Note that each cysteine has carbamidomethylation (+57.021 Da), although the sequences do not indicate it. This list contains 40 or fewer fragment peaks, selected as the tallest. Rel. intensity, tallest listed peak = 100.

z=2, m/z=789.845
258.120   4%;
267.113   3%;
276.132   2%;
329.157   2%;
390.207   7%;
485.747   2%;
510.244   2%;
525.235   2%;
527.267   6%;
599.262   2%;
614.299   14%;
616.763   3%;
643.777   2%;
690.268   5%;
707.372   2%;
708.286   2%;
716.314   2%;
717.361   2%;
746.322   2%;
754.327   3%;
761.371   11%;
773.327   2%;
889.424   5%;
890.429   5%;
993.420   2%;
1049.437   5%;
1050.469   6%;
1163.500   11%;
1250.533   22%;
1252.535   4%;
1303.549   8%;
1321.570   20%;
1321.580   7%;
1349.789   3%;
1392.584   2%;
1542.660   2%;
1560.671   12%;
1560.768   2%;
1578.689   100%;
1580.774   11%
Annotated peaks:
m/z 390.207: y3 +NTR
m/z 527.267: y4 +H
m/z 614.299: y5 +S
m/z 761.371: y6 +F
m/z 889.424: y7 +Q
m/z 1049.437: y8 +C
m/z 525.235: y8++
m/z 1163.500: y9 +N
m/z 1250.533: y10 +S
m/z 1321.570: y11 +A
m/z 754.327: y12++ +W
m/z 258.120: b2 +AW
m/z 329.157: b3 +A
m/z 690.268: b6 +SNC
m/z 1303.549: b11
m/z 510.244: y4-NH3
m/z 616.763: y10-H2O++
m/z 1578.689: precursor
m/z 276.132: internal QF
Suggested sequence: AWASNCQFSHNTR
ID confidence: 99%
Modifications: only the fixed ones
Chemical formula: C66H95N23O21S
Calculated mass: 1577.6794 Da
Cleavages seen: 11 of 12
Protein: Glioma pathogenesis-related protein 1 (GLIPR1, P48060)
Position in protein: 70-82
Organism: Homo sapiens
Precursor neutral mass: 1577.675 Da
Residues whose order the peaks leave open: T12-R13

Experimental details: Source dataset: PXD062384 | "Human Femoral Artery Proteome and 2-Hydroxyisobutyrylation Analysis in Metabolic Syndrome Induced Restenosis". The analysed material came from Homo sapiens. The enzyme used for digestion was trypsin. The mass spectrometer was timsTOF Pro. Charge deconvolution was applied to those fragments whose charge was readable.